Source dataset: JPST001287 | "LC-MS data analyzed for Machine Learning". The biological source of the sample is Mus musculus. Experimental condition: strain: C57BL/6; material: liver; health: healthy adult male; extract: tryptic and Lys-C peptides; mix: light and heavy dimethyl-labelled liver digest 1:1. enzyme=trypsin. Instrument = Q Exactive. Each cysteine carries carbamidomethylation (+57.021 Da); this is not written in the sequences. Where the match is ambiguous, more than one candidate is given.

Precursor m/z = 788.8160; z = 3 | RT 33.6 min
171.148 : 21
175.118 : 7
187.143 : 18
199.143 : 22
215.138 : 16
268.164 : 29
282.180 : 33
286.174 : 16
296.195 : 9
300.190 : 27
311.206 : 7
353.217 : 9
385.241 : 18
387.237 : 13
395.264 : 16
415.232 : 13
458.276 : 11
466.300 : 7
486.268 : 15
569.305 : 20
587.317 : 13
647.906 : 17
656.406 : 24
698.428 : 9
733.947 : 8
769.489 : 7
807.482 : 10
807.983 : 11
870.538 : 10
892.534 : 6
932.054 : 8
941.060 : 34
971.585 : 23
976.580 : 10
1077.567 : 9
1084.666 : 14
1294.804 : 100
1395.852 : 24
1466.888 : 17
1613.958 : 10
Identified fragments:
  171.148 a2
  175.118 y1
  187.143 int TI-CO
  199.143 b2
  215.138 int TI
  268.164 int PGL
  282.180 b3-H2O
  286.174 int EK(me2)
  300.190 b3
  385.241 int EK(me2)V
  395.264 b4-H2O
  415.232 int PGLF
  466.300 b5-H2O
  486.268 int PGLFA
  587.317 int PGLFAT
  647.906 y11^2
  656.406 y5
  698.428 y12^2
  733.947 y13^2
  769.489 y6
  807.482 y14^2
  807.983 y14^2 M+1
  870.538 y7
  892.534 y16^2
  932.054 y17-H2O^2
  941.060 y17^2
  971.585 y8
  976.580 y18^2
  1084.666 y9
  1294.804 y11
  1395.852 y12
  1466.888 y13
  1613.958 y14
Peptide candidates:
1) VVTIAPGLFATPLLTTLPEK(me2)VR | 85%
Mods: dimethylation on K20 | Formula: C112H190N26O29 | Theoretical neutral mass: 2363.4192 Da | Mass error: +2.9 ppm | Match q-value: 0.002 | From protein: 3-hydroxyacyl-CoA dehydrogenase type-2 (Hsd17b10, O08756) | Residues: 193-214